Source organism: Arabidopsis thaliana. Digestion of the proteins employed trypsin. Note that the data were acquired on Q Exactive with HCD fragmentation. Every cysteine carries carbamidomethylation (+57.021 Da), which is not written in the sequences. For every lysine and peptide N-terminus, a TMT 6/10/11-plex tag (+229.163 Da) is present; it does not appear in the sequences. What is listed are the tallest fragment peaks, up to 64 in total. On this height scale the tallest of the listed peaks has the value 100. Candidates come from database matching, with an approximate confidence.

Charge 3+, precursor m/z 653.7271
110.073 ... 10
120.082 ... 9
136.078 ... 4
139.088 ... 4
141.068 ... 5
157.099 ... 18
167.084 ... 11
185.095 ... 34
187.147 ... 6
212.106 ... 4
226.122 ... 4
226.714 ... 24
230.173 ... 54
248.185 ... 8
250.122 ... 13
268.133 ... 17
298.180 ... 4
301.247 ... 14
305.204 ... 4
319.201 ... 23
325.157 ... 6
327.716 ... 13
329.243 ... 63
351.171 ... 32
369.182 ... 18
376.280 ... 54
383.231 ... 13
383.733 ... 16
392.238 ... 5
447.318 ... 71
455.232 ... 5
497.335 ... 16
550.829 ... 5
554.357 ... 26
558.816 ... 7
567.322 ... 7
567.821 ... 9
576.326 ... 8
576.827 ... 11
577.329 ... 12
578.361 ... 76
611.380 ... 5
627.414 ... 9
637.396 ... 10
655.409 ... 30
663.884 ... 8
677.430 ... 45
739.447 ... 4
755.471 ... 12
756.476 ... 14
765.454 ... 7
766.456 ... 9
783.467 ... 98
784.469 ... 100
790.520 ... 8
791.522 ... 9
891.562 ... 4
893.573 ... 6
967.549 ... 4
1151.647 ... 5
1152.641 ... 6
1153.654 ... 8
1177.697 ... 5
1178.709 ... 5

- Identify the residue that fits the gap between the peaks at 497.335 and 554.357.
  Gap 57.022: glycine (G), residue mass 57.021.

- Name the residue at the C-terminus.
  That is lysine (K).

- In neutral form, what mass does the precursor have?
  Computed: 1958.159 Da. Method: (m/z − 1.00728) × 3.

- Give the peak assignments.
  [(376.280, "y(1) +K"), (447.318, "y(2) +A"), (578.361, "y(3) +M"), (677.430, "y(4) +V"), (790.520, "y(5) +L"), (891.562, "y(6) +T"), (329.243, "b(1) +V"), (497.335, "b(3) +PA"), (554.357, "b(4) +G"), (655.409, "b(5) +T"), (783.467, "b(6) +Q"), (967.549, "b(8) +PS"), (637.396, "b(5)-18"), (765.454, "b(6)-18"), (1151.647, "b(10)-18"), (301.247, "a(1)"), (627.414, "a(5)"), (755.471, "a(6)"), (157.099, "int. PS-28"), (167.084, "int. PS-18"), (185.095, "int. PS"), (226.122, "int. QP"), (455.232, "int. PAGTQ"), (230.173, "cleaved tag"), (1152.641, "b(10)-18+i"), (1153.654, "b(10)-18+2i")]

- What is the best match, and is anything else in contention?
  VPAGTQPSTTLVMAK (0.99)

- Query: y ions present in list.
  y1, y2, y3, y4, y5 and y6.

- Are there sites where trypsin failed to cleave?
  None present.